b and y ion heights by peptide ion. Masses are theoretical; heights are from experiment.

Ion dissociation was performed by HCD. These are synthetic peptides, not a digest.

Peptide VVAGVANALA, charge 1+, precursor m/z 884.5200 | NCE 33
1) 199.144 19 b2
2) 203.139 5 y2
3) 270.181 14 b3
4) 327.203 100 b4
5) 426.271 36 b5
6) 497.308 20 b6
7) 611.351 15 b7
8) 682.388 61 b8

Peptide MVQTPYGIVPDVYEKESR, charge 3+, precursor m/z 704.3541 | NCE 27
1) 175.119 2 y1
2) 231.116 20 b2
3) 262.151 7 y2
4) 359.175 26 b3
5) 391.194 2 y3
6) 406.201 2 y6^2
7) 455.735 5 y7^2
8) 460.222 17 b4
9) 519.289 3 y4
10) 561.775 28 y9^2
11) 611.309 14 y10^2
12) 648.331 4 y5
13) 667.851 2 y11^2
14) 696.362 17 y12^2
15) 777.360 2 b7
16) 777.894 8 y13^2
17) 811.394 6 y6
18) 826.420 100 y14^2
19) 876.944 36 y15^2
20) 890.444 2 b8
21) 910.463 5 y7
22) 940.973 9 y16^2
23) 990.507 2 y17^2
24) 1025.490 2 y8
25) 1122.543 60 y9
26) 1221.611 14 y10
27) 1334.695 1 y11
28) 1391.717 6 y12
29) 1554.780 1 y13

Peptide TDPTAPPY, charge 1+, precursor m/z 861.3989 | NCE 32
1) 182.081 1 y1
2) 279.134 34 y2
3) 314.135 2 b3
4) 376.187 100 y3
5) 447.224 2 y4
6) 486.219 3 b5

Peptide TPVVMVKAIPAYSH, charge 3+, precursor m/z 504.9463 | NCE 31
1) 156.077 38 y1
2) 199.108 15 b2
3) 243.109 23 y2
4) 287.635 53 y5^2
5) 298.176 13 b3
6) 344.177 2 y6^2
7) 397.245 9 b4
8) 406.172 15 y3
9) 413.746 9 b8^2
10) 443.743 6 y8^2
11) 470.288 3 b9^2
12) 477.209 12 y4
13) 493.277 3 y9^2
14) 528.285 11 b5
15) 558.797 8 y10^2
16) 574.262 100 y5
17) 608.331 19 y11^2
18) 627.353 10 b6
19) 657.866 12 y12^2
20) 687.346 8 y6
21) 706.392 7 y13^2
22) 755.448 3 b7
23) 758.383 10 y7
24) 826.486 13 b8
25) 886.478 6 y8
26) 939.570 2 b9
27) 985.547 2 y9
28) 1116.587 1 y10

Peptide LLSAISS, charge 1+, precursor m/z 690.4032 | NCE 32
1) 193.082 21 y2
2) 227.175 61 b2
3) 306.166 10 y3
4) 314.207 44 b3
5) 377.203 3 y4
6) 385.245 100 b4
7) 464.235 4 y5
8) 498.329 16 b5
9) 585.361 5 b6

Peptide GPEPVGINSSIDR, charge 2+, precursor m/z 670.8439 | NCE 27
1) 155.081 19 b2
2) 175.119 3 y1
3) 284.124 24 b3
4) 290.146 2 y2
5) 381.177 1 b4
6) 403.230 1 y3
7) 480.245 7 b5
8) 480.759 1 y9^2
9) 490.262 2 y4
10) 529.285 100 y10^2
11) 537.267 3 b6
12) 577.294 4 y5
13) 593.807 2 y11^2
14) 642.333 3 y12^2
15) 650.351 5 b7
16) 691.337 19 y6
17) 804.421 7 y7
18) 861.442 34 y8
19) 960.511 7 y9
20) 1057.564 67 y10
21) 1166.569 1 b12
22) 1186.606 8 y11

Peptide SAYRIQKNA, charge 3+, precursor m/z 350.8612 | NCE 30
1) 159.076 65 b2
2) 204.098 44 y2
3) 332.193 21 y3
4) 365.222 12 y6^2
5) 424.243 21 b7^2
6) 446.754 100 y7^2
7) 460.251 6 y4
8) 478.241 6 b4
9) 482.272 32 y8^2
10) 573.336 3 y5
11) 719.383 3 b6
12) 729.437 6 y6
13) 892.500 3 y7

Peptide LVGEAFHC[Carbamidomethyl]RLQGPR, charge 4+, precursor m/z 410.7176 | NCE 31
1) 175.119 4 y1
2) 213.160 6 b2
3) 329.193 7 y3
4) 341.847 19 y8^3
5) 363.722 4 y6^2
6) 390.870 12 y9^3
7) 414.549 19 y10^3
8) 443.737 44 y7^2
9) 457.252 4 y4
10) 457.563 5 y11^3
11) 476.570 40 y12^3
12) 509.593 7 y13^3
13) 512.267 71 y8^2
14) 570.336 5 y5
15) 585.801 56 y9^2
16) 621.320 100 y10^2
17) 685.841 16 y11^2
18) 714.352 75 y12^2

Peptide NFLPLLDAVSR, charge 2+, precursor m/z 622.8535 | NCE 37
1) 175.119 7 y1
2) 262.119 32 b2
3) 262.151 3 y2
4) 361.219 2 y3
5) 375.203 29 b3
6) 432.257 33 y4
7) 435.756 7 y8^2
8) 547.283 11 y5
9) 660.367 16 y6
10) 773.452 10 y7
11) 870.504 100 y8
12) 983.588 11 y9